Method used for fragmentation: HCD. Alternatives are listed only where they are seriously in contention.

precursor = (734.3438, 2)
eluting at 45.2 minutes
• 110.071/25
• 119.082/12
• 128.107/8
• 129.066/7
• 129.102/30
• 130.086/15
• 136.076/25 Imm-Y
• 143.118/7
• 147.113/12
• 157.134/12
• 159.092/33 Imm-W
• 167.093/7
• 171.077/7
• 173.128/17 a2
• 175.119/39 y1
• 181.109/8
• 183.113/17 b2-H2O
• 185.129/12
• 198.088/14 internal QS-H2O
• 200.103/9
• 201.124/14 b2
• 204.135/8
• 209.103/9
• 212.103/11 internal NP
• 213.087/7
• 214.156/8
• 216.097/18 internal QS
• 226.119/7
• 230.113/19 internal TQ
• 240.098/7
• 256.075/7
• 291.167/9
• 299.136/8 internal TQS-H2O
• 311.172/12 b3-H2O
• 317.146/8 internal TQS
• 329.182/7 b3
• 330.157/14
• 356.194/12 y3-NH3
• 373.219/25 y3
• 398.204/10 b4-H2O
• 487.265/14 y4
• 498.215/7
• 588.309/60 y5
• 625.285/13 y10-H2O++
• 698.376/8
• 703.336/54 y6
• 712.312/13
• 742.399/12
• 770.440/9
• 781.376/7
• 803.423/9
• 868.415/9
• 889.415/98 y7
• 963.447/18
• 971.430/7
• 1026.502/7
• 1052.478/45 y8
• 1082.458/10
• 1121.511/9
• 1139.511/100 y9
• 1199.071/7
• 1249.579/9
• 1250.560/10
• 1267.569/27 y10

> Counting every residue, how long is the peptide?
Its length is 12 residues.

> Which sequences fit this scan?
VTQSYWDTNPTR - 0.99

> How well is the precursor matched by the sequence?
We calculate m/z 734.3468, so the error is -4.1 ppm.

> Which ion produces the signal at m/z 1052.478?
That peak, m/z 1052.478, is y8: the last 8 residues (YWDTNPTR), charge 1+.

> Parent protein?
Thrombospondin-1 (THBS1, P07996), residues 1043 to 1054.